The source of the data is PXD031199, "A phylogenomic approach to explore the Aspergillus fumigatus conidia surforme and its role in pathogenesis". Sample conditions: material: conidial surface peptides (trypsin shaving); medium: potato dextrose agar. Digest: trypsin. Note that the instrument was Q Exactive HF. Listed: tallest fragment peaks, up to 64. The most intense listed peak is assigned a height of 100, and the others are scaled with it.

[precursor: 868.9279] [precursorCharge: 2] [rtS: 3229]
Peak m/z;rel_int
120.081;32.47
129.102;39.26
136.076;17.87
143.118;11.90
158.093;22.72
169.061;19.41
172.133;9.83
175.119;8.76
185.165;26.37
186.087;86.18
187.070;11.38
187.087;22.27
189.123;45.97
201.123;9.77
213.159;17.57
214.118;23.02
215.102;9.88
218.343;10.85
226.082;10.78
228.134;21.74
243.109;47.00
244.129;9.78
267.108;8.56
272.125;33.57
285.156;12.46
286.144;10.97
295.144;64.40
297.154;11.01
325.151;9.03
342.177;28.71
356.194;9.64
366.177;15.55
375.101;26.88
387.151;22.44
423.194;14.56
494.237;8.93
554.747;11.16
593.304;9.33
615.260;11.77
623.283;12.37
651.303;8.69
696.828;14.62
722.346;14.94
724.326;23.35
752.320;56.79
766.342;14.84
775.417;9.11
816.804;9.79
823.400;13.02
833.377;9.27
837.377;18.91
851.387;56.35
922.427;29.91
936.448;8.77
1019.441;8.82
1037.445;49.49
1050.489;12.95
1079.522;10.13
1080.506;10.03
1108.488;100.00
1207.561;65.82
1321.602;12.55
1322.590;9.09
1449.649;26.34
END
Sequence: DGVDVEHVADAVNAGVLG
Certainty: 0.99
Chemical formula: C73H117N21O28
Monoisotopic mass: 1735.8377 Da
Share of listed intensity explained: 65%
Bond coverage: 13 of 17
Protein match: Uncharacterized protein (AFUA_4G09310, Q4WPH8)
Neutral mass: 1735.841 Da
Peptide ends: one end was not made by the enzyme
Ion assignments: b11 = 1108.488 | int NA = 186.087 | b12 = 1207.561 | b7 = 752.320 | b8 = 851.387 | b10 = 1037.445 | int NAG = 243.109 | y2 = 189.123 | b3 = 272.125 | b9 = 922.427 | int VNAG = 342.177 | int VL-CO = 185.165 | b15 = 1449.649 | a7 = 724.326 | int VN = 214.118 | int NA-CO = 158.093 | b4 = 387.151 | int AGV = 228.134 | int VL = 213.159 | int VEH = 366.177 | b14^2 = 696.828 | b13 = 1321.602 | int AVN = 285.156 | b6 = 615.260 | int AD = 187.070 | b11^2 = 554.747 | int VD = 215.102 | a3 = 244.129 | int AVNA = 356.194 | b8-H2O = 833.377 | b10-H2O = 1019.441 | int EH = 267.108